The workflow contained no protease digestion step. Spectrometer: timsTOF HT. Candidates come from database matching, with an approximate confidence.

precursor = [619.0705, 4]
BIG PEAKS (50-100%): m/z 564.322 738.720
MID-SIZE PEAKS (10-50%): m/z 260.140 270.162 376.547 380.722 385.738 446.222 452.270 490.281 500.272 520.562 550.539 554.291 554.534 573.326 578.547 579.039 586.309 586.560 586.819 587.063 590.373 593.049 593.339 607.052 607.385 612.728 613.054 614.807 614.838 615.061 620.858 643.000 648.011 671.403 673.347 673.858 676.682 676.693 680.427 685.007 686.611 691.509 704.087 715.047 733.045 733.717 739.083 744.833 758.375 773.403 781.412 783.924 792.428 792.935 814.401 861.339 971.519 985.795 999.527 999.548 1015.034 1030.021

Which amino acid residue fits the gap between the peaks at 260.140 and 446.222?
Between the peaks lies a gap of 186.082, matching tryptophan (W), for which the residue mass is 186.079.

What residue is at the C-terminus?
Histidine, written H.

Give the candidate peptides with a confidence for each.
MKWSDNKDDILKGGDVVRLFH, probability 0.99

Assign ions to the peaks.
y19^3	738.720
y10^2	564.322
y18^3	676.693
y6^2	385.738
y14^2+i	792.935
y11^2	620.858
b2	260.140
y20^4	586.309
y9^2	500.272
y9	999.527
b3	446.222
y20^3	781.412
y14^2	792.428
y13^3	490.281
prec-17^4+i	615.061
prec-17^4	614.807
b20^3	773.403
y20^4+i	586.560
y10^3	376.547
y19^4	554.291
y14-17^2	783.924
y5	671.403